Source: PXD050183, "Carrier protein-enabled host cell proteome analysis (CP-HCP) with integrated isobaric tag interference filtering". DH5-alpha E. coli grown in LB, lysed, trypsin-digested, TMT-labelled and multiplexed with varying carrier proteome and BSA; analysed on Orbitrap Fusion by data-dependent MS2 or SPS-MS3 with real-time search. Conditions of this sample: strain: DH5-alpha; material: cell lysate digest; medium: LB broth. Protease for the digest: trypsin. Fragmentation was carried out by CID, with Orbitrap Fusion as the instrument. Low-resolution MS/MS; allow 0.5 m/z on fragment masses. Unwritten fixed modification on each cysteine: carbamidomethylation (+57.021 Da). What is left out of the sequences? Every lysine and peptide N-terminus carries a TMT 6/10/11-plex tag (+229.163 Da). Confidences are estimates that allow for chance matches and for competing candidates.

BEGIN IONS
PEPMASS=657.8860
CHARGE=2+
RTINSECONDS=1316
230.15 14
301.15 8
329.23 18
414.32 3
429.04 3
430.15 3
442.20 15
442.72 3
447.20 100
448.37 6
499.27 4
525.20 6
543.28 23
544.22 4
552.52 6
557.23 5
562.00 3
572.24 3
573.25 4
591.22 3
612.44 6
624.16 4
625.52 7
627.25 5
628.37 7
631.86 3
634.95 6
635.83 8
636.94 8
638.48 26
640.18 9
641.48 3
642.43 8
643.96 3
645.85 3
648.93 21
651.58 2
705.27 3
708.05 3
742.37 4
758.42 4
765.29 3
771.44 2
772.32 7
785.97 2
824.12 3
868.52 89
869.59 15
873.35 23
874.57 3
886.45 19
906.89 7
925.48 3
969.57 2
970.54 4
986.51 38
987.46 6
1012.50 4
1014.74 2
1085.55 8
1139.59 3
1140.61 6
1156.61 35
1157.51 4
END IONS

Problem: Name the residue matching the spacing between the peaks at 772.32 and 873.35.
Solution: Subtraction gives 101.03, which matches the residue mass of threonine (T) (101.05).

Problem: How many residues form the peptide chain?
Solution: Peptide length = 10 residues.

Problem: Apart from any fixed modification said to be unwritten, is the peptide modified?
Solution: No modifications to list.

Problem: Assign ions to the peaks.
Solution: [(301.15, "a1"), (329.23, "b1"), (414.32, "a2"), (442.20, "b2"), (447.20, "y4"), (448.37, "y4 M+1"), (543.28, "b3"), (628.37, "a4"), (638.48, "b4-H2O"), (648.93, "parent-H2O++"), (772.32, "y7"), (868.52, "b6"), (869.59, "b6 M+1"), (873.35, "y8"), (925.48, "b7"), (986.51, "y9"), (987.46, "y9 M+1"), (1012.50, "b8"), (1140.61, "b9")]

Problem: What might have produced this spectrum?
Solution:
- VITLPDGSQR | 0.99

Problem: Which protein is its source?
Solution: Threonine--tRNA ligase (thrS, Q8XE27), residues 3 to 12.

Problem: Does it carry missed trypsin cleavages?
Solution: Missed cleavages: none.

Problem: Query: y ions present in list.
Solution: y4, y7, y8 and y9.